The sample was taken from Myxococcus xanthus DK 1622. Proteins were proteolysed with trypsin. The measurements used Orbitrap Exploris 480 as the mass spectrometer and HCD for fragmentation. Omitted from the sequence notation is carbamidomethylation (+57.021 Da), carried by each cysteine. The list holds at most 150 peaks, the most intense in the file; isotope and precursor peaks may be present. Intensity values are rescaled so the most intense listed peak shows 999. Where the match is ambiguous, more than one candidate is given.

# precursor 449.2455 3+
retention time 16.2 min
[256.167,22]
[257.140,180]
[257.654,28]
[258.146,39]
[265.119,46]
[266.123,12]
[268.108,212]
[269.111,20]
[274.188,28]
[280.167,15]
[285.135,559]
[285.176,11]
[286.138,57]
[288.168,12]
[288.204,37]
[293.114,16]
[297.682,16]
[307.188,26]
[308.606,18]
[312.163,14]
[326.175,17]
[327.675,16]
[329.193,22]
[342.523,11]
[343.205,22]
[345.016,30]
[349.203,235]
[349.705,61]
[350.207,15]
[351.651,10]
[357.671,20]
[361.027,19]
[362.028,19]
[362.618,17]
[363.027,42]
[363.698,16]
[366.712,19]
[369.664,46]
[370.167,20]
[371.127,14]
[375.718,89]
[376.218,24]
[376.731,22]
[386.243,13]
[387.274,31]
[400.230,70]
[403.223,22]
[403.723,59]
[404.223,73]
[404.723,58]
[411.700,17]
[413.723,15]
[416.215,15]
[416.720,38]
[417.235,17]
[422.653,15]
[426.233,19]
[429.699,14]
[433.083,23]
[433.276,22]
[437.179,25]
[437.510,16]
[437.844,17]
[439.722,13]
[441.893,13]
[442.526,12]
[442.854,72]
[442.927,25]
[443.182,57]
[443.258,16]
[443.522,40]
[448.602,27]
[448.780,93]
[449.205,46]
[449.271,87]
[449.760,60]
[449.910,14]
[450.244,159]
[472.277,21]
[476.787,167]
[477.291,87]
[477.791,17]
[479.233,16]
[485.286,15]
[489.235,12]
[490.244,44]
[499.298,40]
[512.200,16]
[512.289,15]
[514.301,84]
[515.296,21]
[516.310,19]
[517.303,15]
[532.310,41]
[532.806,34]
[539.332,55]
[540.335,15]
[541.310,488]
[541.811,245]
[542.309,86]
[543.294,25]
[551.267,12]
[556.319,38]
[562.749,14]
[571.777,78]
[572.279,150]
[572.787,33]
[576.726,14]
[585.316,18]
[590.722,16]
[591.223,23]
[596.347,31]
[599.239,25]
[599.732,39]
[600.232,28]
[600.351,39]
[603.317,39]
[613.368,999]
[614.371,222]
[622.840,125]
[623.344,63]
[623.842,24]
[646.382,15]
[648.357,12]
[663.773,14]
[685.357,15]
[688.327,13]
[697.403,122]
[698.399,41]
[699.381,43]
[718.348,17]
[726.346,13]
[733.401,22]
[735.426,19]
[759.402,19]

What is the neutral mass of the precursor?
Using (m/z − 1.00728) × 3, the mass is 1344.715 Da.

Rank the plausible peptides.
TYESIGRPLPGR [0.99]

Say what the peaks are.
y10²⁺ (541.310), y10²⁺+i (541.811), y9²⁺ (476.787), y11²⁺ (622.840), y9²⁺+i (477.291), y10²⁺+2i (542.309), y11²⁺+i (623.344), y5 (539.332), b2 (265.119), y10-H2O²⁺ (532.310), y11²⁺+2i (623.842), y8²⁺ (433.276), y7²⁺ (376.731), y3 (329.193), y7-NH3 (735.426), y9²⁺+2i (477.791), y5+i (540.335), y3-NH3 (312.163), b2+i (266.123)